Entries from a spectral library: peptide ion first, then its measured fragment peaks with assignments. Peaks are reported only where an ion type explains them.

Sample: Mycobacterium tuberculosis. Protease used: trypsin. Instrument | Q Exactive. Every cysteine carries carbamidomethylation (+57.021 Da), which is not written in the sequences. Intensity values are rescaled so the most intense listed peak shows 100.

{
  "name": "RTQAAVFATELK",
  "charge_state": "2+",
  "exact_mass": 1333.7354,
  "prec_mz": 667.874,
  "peaks": [[147.113, 97, "y1"], [260.199, 85, "y2"], [371.234, 24, "y3-H2O"], [627.355, 83, "b6"], [774.424, 63, "b7"], [845.459, 43, "b8"], [946.522, 30, "b9"], [1047.551, 48, "a10"], [1075.545, 100, "b10"], [1160.639, 29, "y11-H2O"]]
}
Probability correct: 0.99

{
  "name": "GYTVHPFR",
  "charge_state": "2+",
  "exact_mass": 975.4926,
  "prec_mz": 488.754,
  "peaks": [[110.072, 53, "immonium H"], [120.082, 28, "immonium F"], [136.075, 47, "immonium Y"], [175.118, 31, "y1"], [193.098, 81, "a2"], [201.123, 23, "int. TV"], [221.093, 28, "b2"], [322.143, 28, "b3"], [419.239, 100, "y3"], [556.305, 59, "y4"]]
}
Probability correct: 0.98

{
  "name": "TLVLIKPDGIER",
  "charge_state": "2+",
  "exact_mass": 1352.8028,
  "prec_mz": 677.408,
  "peaks": [[175.118, 42, "y1"], [187.143, 67, "a2"], [215.139, 91, "b2"], [314.205, 89, "b3"], [474.267, 63, "y4"], [686.342, 100, "y6"], [814.432, 43, "y7"]]
}
Probability correct: 0.99

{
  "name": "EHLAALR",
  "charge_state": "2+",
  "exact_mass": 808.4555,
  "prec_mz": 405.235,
  "peaks": [[110.072, 37, "immonium H"], [157.133, 13, "int. LA-CO"], [158.092, 8, "y1-NH3"], [175.118, 45, "y1"], [185.128, 10, "int. LA"], [249.099, 100, "b2-H2O"], [267.109, 34, "b2"], [271.177, 9, "y2-NH3"], [288.201, 10, "y2"], [342.215, 8, "y3-NH3"], [359.238, 15, "y3"], [362.180, 13, "b3-H2O"], [430.272, 64, "y4"], [543.365, 94, "y5"]]
}
Probability correct: 0.99